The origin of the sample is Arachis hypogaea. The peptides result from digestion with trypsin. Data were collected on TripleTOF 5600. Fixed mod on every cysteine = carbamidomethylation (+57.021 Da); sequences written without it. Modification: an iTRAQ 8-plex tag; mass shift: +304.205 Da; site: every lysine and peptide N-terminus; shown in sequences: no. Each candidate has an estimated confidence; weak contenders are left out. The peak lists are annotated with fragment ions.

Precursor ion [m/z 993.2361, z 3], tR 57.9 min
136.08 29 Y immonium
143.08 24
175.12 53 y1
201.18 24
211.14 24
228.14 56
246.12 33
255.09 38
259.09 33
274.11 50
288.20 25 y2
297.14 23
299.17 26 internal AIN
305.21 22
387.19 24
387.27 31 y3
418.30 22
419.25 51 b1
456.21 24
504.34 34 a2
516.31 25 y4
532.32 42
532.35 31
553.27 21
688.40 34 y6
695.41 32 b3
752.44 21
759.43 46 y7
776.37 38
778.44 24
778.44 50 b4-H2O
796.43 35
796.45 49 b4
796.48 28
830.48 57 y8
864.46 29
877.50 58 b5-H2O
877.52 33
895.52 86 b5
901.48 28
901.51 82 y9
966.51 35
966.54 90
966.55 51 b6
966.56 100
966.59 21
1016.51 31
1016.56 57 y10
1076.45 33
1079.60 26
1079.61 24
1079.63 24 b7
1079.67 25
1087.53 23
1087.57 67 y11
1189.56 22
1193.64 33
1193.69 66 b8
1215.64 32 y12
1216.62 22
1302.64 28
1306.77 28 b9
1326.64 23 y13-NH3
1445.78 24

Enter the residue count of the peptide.
25 residues in total.

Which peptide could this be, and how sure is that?
- NLYTVAINLVQTQQADAAATAEVLR (confidence 99%)

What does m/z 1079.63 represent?
m/z 1079.63: b7, the first 7 residues (NLYTVAI), charge 1+.

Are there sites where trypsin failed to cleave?
Zero missed sites.

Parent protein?
Vacuolar protein sorting-associated protein 11 homolog (Ahy_A02g006981, A0A445EBG8), residues 462 to 486; the same sequence is also encoded elsewhere (other genes: 1).

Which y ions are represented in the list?
y1, y2, y3, y4, y6, y7, y8, y9, y10, y11 and y12.